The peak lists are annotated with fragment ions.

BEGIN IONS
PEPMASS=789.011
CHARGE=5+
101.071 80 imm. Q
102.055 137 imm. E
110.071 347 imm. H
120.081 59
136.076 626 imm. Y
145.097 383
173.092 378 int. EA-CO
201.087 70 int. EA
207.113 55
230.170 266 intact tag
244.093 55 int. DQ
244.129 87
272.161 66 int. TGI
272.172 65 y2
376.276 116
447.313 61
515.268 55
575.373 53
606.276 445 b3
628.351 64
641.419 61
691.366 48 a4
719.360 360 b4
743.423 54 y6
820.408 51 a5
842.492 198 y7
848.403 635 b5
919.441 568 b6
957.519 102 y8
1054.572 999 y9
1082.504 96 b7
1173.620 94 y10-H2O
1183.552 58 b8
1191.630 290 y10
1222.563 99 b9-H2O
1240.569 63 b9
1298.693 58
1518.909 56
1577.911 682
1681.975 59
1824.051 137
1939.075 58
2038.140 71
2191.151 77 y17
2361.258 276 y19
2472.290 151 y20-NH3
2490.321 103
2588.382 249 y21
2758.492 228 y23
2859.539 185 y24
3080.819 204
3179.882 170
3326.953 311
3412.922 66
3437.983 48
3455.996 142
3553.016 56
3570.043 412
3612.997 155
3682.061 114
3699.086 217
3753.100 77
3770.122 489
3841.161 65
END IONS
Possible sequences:
* [TMT6plex]-ESC[Carbamidomethyl]LEAYTGIVQGLK[TMT6plex]GDQENVHPDVMLVQPR [99%]
PTMs: a TMT 6/10/11-plex tag on the N-terminus, carbamidomethylation on C3 and a TMT 6/10/11-plex tag on K15 | Matched intensity: 61% | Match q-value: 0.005 | Measured neutral mass: 3940.019 Da | Order taken from the database: E1-C3, V11-Q12, G13-L14, K15-V21, M26-Q29, P30-R31

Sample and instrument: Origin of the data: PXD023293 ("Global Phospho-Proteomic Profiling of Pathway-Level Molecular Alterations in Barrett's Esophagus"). The biological source of the sample is Homo sapiens. Experimental condition: material: esophageal biopsy; multiplexed: Barrett's esophagus, paired adjacent normal and non-Barrett's control biopsies. The digestion used trypsin. Acquisition instrument: Q Exactive HF-X. The peak lists were processed by MaxQuant, which moves fragments of known charge to their 1+ m/z.